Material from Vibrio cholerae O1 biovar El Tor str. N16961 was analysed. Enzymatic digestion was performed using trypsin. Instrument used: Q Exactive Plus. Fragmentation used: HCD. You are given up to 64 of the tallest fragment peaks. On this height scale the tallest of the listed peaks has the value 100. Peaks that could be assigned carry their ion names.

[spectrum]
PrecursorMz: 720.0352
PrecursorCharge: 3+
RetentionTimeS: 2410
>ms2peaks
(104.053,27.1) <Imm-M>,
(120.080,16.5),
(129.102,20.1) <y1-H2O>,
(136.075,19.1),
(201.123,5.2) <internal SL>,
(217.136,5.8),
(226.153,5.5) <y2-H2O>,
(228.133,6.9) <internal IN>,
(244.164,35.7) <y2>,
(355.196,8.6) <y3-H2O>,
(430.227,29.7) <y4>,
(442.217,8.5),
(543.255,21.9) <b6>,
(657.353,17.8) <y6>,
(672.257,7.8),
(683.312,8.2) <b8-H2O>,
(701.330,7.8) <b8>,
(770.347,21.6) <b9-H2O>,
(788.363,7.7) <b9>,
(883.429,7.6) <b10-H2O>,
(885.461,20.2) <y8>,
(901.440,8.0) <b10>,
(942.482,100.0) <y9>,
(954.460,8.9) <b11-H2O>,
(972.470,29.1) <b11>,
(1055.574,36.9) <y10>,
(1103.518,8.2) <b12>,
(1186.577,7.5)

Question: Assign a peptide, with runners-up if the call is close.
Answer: PTMGGVSASLAMLGDINIGEPK (secure)